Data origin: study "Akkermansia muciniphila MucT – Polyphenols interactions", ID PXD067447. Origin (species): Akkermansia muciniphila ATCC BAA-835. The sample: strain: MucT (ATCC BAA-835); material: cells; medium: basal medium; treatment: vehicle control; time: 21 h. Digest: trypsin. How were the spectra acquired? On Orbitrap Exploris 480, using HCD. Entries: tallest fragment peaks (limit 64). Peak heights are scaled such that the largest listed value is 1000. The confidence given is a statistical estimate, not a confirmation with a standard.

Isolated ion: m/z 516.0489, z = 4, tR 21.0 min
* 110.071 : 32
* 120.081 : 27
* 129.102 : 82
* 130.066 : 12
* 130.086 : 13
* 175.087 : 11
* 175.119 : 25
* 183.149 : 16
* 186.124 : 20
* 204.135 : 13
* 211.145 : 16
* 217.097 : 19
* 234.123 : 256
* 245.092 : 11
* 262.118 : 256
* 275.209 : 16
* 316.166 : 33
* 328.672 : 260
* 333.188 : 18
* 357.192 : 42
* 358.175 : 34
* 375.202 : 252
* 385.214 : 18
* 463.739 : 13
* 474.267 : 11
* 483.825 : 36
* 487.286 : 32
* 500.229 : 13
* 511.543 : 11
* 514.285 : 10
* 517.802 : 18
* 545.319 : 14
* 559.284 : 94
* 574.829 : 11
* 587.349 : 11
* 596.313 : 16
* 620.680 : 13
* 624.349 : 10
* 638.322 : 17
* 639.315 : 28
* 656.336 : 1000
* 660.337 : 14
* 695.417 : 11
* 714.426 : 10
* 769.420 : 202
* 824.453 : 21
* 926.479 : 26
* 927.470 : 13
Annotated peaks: 275.209 y2, 487.286 y4, 624.349 y5, 824.453 y7, 517.802 y9^2+, 574.829 y10^2+, 695.417 y12^2+, 545.319 y14^3+, 186.124 b2, 514.285 b9^2+, 129.102 y1-H2O, 130.086 y1-NH3, 511.543 p-H2O^4+, 110.071 imm(H), 120.081 imm(F)
Candidate: GKQNPFKINPLSIHPDKK (prob. 0.90)
Chemical formula: C94H153N27O25
Cleavages seen: 9 of 17
From protein: Alpha-2-macroglobulin domain protein (Amuc_1565, B2ULJ9)
Protein positions: 1040-1057
Protein's organism: Akkermansia muciniphila
Precursor neutral mass: 2060.166 Da
Order not shown by the fragments: G1-K2, Q3-N4, P5-F6, K7-I8, P10-L11, S12-I13, P15-D16
Looks chimeric with: NFLPPESAR [z=2] - 175.119 y1, 262.118 b2, 333.188 y3, 375.202 b3, 559.284 y5, 656.336 y6, 769.420 y7